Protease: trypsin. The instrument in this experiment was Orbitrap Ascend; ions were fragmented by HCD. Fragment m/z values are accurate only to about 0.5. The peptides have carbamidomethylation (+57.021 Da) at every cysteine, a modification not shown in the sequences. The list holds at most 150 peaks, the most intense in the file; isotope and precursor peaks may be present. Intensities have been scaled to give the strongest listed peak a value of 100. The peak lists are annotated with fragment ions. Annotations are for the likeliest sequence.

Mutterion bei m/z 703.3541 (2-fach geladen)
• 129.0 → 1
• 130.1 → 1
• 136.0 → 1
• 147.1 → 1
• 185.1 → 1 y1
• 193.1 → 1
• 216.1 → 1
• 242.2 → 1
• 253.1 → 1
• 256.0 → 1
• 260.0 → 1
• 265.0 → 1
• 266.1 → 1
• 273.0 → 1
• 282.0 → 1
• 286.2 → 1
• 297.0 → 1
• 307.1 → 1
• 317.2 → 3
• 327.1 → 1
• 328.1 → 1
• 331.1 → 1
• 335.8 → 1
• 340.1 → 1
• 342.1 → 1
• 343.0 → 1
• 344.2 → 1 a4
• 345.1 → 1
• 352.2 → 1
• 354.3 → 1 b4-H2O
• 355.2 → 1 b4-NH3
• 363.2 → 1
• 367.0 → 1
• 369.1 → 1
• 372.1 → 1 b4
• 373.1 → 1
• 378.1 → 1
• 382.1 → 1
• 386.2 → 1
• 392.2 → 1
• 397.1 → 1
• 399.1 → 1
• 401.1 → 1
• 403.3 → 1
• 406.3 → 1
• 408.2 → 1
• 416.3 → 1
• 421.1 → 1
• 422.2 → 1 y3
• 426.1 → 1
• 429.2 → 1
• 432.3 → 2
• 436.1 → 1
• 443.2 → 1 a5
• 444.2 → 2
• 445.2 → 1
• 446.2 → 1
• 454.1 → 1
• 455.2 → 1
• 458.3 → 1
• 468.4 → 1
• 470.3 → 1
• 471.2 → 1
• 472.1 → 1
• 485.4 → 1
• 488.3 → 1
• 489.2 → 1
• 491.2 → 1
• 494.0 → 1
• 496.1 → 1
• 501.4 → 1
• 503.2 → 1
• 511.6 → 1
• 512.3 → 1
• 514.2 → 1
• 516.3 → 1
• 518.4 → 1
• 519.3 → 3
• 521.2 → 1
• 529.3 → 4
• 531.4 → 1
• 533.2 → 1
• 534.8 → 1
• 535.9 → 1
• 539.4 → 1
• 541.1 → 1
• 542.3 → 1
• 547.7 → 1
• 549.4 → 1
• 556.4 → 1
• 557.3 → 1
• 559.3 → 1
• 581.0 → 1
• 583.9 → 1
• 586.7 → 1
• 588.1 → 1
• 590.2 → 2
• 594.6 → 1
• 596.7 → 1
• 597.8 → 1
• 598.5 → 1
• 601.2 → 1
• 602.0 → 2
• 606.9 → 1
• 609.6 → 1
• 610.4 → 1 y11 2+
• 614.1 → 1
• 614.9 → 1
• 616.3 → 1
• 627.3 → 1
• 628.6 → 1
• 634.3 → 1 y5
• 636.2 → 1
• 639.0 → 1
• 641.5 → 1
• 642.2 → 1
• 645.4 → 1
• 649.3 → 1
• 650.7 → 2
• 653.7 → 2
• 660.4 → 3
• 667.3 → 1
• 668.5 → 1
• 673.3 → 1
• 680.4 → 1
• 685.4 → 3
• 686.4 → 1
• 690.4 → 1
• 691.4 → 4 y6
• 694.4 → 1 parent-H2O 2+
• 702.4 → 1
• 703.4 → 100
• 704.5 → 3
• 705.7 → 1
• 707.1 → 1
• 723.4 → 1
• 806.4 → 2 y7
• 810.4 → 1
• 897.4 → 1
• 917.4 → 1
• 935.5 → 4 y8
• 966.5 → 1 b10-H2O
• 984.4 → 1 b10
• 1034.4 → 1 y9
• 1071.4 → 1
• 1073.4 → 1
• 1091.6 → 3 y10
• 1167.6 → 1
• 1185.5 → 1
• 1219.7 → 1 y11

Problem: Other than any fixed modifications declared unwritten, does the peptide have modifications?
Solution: Yes, modified as follows: a heavy SILAC label on K12 and a heavy SILAC label on R13.

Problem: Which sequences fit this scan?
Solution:
1) VSQGVEDGPDTK(+8)R(+10) (confidence 98%)